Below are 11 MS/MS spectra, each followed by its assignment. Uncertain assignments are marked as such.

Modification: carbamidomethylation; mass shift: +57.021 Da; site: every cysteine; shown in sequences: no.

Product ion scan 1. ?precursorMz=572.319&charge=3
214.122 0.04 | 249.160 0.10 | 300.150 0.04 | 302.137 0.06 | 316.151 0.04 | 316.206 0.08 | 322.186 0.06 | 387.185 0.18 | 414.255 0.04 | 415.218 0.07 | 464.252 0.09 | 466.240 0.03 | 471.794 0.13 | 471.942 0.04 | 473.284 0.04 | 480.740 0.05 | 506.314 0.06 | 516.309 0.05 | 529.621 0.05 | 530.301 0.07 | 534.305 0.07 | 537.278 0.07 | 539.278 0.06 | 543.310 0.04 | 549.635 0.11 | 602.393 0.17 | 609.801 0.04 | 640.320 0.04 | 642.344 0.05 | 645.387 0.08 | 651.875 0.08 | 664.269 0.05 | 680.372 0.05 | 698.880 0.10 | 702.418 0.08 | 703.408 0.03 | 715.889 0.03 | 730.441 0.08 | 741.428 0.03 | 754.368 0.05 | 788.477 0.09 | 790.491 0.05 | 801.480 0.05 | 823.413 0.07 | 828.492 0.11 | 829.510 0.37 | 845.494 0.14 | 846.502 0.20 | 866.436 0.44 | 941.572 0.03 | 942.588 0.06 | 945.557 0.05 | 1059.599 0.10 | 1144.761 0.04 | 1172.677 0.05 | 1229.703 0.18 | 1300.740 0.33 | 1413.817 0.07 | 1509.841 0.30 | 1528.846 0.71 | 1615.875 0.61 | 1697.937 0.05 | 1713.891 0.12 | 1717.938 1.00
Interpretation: VSDLAGLDVGWK[Lactyl]VRK
Probability correct: 85%
Chemical formula: C77H127N21O23; Monoisotopic mass: 1713.9414 Da; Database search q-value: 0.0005
Marked peaks:
  602.393 y(4)
  788.477 y(5)
  845.494 y(6)
  1059.599 y(8)
  530.301 y(8)^2+
  1172.677 y(9)
  1229.703 y(10)
  1300.740 y(11)
  1413.817 y(12)
  471.942 y(12)^3+
  1528.846 y(13)
  1615.875 y(14)
  302.137 b(3)
  415.218 b(4)
  316.151 internal-SDL
  387.185 internal-SDLA

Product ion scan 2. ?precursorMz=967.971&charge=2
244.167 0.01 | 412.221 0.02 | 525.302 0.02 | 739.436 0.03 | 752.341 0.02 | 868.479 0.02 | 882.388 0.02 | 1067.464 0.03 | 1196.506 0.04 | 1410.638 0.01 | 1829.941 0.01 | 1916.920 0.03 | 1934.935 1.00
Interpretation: SPQVLK[hydroxyisobutyryl]EWEYCGQPK
Probability correct: 40%
Marked peaks:
  244.167 y(2)
  752.341 y(6)
  1067.464 y(8)
  1196.506 y(9)
  1410.638 y(10)
  412.221 b(4)
  525.302 b(5)
  739.436 b(6)
  868.479 b(7)
  1934.935 parent

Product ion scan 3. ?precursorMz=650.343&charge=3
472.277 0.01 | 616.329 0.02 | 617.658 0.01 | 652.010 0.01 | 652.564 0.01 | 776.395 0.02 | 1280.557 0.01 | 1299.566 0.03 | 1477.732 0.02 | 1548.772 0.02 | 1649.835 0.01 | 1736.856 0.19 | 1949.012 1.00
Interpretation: VISTAHSLEDK[hydroxyisobutyryl]QHLER
Probability correct: 30%
Marked peaks:
  1477.732 y(11)
  1548.772 y(12)
  1649.835 y(13)
  1736.856 y(14)
  472.277 b(5)
  1949.012 parent

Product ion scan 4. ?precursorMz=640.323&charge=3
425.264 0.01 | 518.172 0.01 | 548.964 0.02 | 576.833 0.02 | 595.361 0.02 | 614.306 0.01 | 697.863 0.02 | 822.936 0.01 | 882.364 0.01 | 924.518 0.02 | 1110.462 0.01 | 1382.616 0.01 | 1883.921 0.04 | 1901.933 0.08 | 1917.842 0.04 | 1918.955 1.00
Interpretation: NCHLNENIDK[hydroxyisobutyryl]GLLHR
Probability correct: 40%
Marked peaks:
  425.264 y(3)
  595.361 y(5)
  924.518 y(7)
  697.863 y(11)^2+
  822.936 y(13)^2+
  548.964 y(13)^3+
  882.364 b(7)
  1110.462 b(9)

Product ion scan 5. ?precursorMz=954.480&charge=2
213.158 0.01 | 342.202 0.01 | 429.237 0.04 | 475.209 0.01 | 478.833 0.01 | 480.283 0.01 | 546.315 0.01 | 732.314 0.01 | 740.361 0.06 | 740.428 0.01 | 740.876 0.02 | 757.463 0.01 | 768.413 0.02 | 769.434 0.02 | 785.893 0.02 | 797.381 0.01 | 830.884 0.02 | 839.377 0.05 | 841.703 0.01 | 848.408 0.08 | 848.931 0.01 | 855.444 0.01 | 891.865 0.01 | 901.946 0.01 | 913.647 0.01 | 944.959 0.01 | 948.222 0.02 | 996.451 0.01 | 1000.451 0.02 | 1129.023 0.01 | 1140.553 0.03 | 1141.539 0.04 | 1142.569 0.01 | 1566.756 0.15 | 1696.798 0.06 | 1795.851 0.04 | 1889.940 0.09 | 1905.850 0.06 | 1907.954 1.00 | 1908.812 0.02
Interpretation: IVESPELSK[hydroxyisobutyryl]DEDYLGK
Probability correct: 40%
Marked peaks:
  480.283 y(4)
  839.377 y(7)
  1140.553 y(9)
  740.361 y(12)^2+
  1566.756 y(13)
  848.408 y(14)^2+
  213.158 b(2)
  342.202 b(3)
  429.237 b(4)
  768.413 b(7)
  855.444 b(8)
  1907.954 parent

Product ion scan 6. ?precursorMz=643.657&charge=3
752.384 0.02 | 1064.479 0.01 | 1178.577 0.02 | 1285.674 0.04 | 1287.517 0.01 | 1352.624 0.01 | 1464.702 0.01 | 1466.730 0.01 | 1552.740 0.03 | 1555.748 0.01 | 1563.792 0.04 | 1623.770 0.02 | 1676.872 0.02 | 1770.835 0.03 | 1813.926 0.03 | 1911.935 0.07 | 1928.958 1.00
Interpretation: DHLVNAYNHLFESK[hydroxyisobutyryl]R
Probability correct: 35%
Marked peaks:
  752.384 y(5)
  1464.702 y(11)
  1563.792 y(12)
  1676.872 y(13)
  1813.926 y(14)
  1064.479 b(9)
  1928.958 parent

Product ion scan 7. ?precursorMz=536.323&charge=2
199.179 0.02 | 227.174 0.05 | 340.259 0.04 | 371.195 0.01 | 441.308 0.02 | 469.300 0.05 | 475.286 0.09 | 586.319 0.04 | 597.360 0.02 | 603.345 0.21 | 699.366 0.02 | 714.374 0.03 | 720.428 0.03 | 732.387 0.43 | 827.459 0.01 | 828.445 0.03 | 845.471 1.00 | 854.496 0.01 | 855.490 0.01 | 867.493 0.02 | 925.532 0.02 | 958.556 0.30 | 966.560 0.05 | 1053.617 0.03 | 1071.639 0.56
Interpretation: ILLEQGK[Lactyl]AK
Probability correct: 90%
Chemical formula: C48H86N12O15; Monoisotopic mass: 1070.6336 Da; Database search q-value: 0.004
Marked peaks:
  475.286 y(4)
  603.345 y(5)
  732.387 y(6)
  845.471 y(7)
  958.556 y(8)
  227.174 b(2)
  340.259 b(3)
  469.300 b(4)
  597.360 b(5)
  854.496 b(7)
  925.532 b(8)
  586.319 y(5)-NH3
  714.374 y(6)-H2O
  827.459 y(7)-H2O
  828.445 y(7)-NH3
  199.179 a(2)
  441.308 a(4)
  1071.639 parent

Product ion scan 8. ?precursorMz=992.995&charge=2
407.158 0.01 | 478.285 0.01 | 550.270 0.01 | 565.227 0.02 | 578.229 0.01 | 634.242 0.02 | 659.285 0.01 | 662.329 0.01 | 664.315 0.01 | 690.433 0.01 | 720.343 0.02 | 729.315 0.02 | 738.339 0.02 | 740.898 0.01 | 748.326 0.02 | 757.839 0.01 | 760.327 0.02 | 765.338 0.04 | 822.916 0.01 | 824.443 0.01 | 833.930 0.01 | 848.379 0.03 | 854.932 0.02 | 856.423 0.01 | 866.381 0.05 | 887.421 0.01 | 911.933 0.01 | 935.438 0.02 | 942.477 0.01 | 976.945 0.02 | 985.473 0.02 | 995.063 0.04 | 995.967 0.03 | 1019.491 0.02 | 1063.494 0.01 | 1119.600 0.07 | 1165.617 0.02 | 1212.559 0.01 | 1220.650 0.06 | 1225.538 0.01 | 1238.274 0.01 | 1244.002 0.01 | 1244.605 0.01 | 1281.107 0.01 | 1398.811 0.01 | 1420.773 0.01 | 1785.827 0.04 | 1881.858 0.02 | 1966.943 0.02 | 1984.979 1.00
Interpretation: YGGESASITPLEDLYK[hydroxyisobutyryl]R
Probability correct: 40%
Marked peaks:
  1119.600 y(8)
  1220.650 y(9)
  1420.773 y(11)
  407.158 b(4)
  565.227 b(6)
  765.338 b(8)
  866.381 b(9)
  634.242 b(7)-H2O
  848.379 b(9)-H2O
  1984.979 parent

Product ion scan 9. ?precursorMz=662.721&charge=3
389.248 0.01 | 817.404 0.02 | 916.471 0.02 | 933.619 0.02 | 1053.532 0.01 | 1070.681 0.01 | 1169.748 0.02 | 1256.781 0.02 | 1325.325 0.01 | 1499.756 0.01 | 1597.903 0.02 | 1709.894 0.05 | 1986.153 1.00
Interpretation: RPLILQLVHVSPEDK[hydroxyisobutyryl]R
Probability correct: 40%
Marked peaks:
  389.248 y(2)
  817.404 y(6)
  916.471 y(7)
  1053.532 y(8)
  933.619 b(8)
  1070.681 b(9)
  1169.748 b(10)
  1256.781 b(11)
  1597.903 b(14)
  1986.153 parent

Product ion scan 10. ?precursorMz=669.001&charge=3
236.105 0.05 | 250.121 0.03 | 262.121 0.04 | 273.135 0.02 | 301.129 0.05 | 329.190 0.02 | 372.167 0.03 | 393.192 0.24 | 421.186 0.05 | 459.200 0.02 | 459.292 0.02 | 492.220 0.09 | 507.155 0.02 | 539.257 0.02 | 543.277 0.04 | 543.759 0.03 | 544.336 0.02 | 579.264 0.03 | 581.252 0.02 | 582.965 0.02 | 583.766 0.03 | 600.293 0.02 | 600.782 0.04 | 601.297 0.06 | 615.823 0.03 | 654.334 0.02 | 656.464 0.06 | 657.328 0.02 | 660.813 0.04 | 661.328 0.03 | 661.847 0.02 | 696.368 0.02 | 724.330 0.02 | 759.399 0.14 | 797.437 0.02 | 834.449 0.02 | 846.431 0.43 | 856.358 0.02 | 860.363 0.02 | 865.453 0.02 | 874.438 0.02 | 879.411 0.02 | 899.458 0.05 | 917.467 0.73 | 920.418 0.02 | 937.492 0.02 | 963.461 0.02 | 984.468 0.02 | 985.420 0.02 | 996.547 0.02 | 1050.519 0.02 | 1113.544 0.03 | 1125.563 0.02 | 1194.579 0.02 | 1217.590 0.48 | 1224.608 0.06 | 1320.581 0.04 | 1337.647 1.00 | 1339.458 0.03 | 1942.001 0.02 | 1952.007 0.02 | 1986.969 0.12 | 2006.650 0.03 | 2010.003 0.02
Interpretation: unidentified

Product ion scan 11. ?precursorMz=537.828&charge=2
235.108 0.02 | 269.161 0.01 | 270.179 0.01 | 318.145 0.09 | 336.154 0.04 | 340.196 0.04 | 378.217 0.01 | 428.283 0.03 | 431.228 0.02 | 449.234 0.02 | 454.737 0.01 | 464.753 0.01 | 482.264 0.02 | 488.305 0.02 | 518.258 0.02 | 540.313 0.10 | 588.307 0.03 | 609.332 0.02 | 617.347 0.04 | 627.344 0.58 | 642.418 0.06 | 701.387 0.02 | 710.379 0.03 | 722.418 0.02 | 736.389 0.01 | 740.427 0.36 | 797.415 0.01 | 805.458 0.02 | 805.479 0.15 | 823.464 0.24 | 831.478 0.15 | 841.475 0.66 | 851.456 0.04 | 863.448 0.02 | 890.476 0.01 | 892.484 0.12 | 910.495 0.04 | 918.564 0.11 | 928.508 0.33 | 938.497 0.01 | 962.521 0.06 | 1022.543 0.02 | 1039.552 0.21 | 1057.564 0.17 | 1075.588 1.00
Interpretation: GVIYKPAIK[hydroxyisobutyryl]
Probability correct: 25%
Other candidates: GVIYK[hydroxyisobutyryl]PAIK - 15%
Marked peaks, assuming the first:
  642.418 y(5)
  805.479 y(6)
  918.564 y(7)
  270.179 b(3)

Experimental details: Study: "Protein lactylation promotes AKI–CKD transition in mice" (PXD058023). Sample: Mus musculus. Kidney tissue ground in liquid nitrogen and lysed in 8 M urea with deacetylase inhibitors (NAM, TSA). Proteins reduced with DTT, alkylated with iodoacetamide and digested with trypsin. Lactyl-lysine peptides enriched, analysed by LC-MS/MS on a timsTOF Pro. Digestion of the proteins employed trypsin. Data acquired on timsTOF Pro. Peaks come from MaxQuant's processed lists, in which most multiply charged fragments are given as 1+.